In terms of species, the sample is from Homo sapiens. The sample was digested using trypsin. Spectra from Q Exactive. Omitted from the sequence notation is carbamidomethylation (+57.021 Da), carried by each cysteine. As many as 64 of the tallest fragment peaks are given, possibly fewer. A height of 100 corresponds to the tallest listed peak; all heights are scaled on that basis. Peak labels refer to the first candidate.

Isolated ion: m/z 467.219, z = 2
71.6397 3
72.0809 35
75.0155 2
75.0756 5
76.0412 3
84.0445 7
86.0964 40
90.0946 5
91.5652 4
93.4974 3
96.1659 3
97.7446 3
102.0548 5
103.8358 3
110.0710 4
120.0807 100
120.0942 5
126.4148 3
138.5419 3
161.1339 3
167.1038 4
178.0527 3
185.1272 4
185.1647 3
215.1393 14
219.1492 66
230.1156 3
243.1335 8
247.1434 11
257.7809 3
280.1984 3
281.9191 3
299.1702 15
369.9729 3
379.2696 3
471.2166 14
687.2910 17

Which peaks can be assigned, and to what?
185.1272: y1 +R(+10), 299.1702: y3 +GG, 471.2166: y5 +GD, 687.2910: y7 +SE, 247.1434: b2 +FV, 219.1492: a2, 72.0809: Imm-V, 84.0445: Imm-E-18, 102.0548: Imm-E, 120.0807: Imm-F

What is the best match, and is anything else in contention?
FVSEGDGGR(+10), probable

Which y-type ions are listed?
y1, y3, y5 and y7.

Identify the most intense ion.
m/z 120.0807 is labelled Imm-F, which refers to the immonium ion of phenylalanine.

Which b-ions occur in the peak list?
b2.